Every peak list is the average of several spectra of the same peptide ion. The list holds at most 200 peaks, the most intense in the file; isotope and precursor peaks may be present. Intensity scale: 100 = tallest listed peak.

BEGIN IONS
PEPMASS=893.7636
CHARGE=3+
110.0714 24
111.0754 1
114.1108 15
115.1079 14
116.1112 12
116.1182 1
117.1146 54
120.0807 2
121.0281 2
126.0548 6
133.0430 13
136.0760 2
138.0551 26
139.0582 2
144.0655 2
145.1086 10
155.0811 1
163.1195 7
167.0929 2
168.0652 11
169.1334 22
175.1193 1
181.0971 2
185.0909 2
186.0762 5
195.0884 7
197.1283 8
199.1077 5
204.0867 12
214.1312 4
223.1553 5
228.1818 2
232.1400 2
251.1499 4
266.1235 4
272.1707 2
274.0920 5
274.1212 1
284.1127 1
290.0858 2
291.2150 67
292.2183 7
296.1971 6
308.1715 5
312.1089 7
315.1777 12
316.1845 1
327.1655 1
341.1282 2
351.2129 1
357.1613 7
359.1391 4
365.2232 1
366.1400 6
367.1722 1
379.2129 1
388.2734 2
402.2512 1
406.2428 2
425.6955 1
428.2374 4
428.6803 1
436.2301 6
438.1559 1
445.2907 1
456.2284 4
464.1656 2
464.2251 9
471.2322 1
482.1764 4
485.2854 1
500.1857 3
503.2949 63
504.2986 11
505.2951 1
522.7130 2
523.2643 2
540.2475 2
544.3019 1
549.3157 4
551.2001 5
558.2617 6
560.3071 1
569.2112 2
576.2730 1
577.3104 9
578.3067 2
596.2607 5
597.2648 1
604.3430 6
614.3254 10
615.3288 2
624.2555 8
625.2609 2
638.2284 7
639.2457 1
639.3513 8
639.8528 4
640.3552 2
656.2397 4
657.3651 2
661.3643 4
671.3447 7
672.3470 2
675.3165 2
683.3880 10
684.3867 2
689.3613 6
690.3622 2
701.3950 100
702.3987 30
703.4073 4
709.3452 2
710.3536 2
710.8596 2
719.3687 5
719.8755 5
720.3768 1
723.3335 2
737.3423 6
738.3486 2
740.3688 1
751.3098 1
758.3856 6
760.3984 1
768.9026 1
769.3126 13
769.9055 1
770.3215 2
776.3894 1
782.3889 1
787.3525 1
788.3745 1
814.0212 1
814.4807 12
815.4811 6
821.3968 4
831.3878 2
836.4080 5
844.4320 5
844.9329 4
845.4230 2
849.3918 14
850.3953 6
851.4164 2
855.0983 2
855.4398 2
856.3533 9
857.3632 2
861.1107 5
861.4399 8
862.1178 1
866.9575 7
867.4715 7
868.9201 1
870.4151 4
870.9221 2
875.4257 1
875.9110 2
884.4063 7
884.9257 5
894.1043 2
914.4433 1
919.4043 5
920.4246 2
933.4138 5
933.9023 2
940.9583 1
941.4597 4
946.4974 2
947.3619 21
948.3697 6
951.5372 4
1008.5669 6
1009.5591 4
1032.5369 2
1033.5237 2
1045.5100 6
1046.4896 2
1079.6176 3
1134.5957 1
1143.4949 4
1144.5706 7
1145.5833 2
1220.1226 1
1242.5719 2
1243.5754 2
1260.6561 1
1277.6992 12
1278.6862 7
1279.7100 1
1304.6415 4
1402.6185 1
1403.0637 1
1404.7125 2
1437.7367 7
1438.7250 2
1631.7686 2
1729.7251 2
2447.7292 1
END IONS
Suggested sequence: (+144.10)-S(+79.97)TSSSLC(+57.02)PVVC(+57.02)PTAGHIPTPDK(+144.10)
Estimated confidence: good
Also possible: nothing close
Modified residues: an iTRAQ 4-plex tag on the N-terminus, phosphorylation on S1, carbamidomethylation on C7, carbamidomethylation on C11 and an iTRAQ 4-plex tag on K22
Chemical formula: C105[13C]6H184N29[15N]2O39PS2
Monoisotopic mass: 2678.2689 Da
Backbone bonds with an ion: 15 of 21
Taxon: Mus musculus
Residues the ladder does not order: T2-S3, S4-C7, P8-V9, P12-T13
Annotation:
110.0714	imm H
111.0754	imm H M+1
114.1108	reporter
115.1079	reporter
116.1112	reporter
116.1182	reporter
117.1146	reporter
133.0430	imm C(cam)
145.1086	whole tag
167.0929	int(GH-CO)
169.1334	int(PV-CO)
181.0971	int(PT-H2O)
195.0884	int(GH)
197.1283	int(PV)
199.1077	int(PT)
223.1553	int(HI-CO)
251.1499	int(HI)
266.1235	int(AGH)
274.1212	int(LC(+57.02))
284.1127	a1
291.2150	y1
292.2183	y1 M+1
296.1971	int(PVV)
308.1715	int(GHI)
312.1089	b1
315.1777	b2-H3PO4
316.1845	b2-H3PO4 M+1
327.1655	int(PTAG)
341.1282	int(C(+57.02)PT-H2O)
357.1613	int(C(+57.02)PV)
359.1391	int(C(+57.02)PT)
367.1722	int(TAGH)
379.2129	int(AGHI)
406.2428	y2
456.2284	int(C(+57.02)PVV)
464.2251	int(PTAGH)
482.1764	b3-H2O
485.2854	y3-H2O
500.1857	b3
503.2949	y3
504.2986	y3 M+1
505.2951	y3 M+2
569.2112	b4-H2O
576.2730	b5-H3PO4
577.3104	int(PTAGHI)
578.3067	int(PTAGHI) M+1
604.3430	y4
639.3513	y11++
639.8528	y11++ M+1
640.3552	y11++ M+2
656.2397	b5-H2O
683.3880	y5-H2O
684.3867	y5-H2O M+1
689.3613	b6-H3PO4
690.3622	b6-H3PO4 M+1
701.3950	y5
702.3987	y5 M+1
703.4073	y5 M+2
719.3687	y12++
719.8755	y12++ M+1
720.3768	y12++ M+2
760.3984	y13-NH3++
768.9026	y13++
769.3126	b6-H2O
770.3215	b6-H2O M+1
814.4807	y6
815.4811	y6 M+1
849.3918	b7-H3PO4
850.3953	b7-H3PO4 M+1
861.1107	parent-H3PO4+++
861.4399	parent-H3PO4+++ M+1
866.9575	y15++
867.4715	y15++ M+1
884.4063	b16-H3PO4++
933.4138	b16++
933.9023	b16++ M+1
940.9583	b17-H3PO4++
947.3619	b7
948.3697	b7 M+1
951.5372	y7
1008.5669	y8
1009.5591	y8 M+1
1045.5100	b9-H3PO4
1079.6176	y9
1143.4949	b9
1144.5706	b10-H3PO4
1145.5833	b10-H3PO4 M+1
1242.5719	b10
1243.5754	b10 M+1
1260.6561	y11-NH3
1277.6992	y11
1278.6862	y11 M+1
1279.7100	y11 M+2
1437.7367	y12
1438.7250	y12 M+1

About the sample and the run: The material is from Mus musculus. Fragmented using HCD.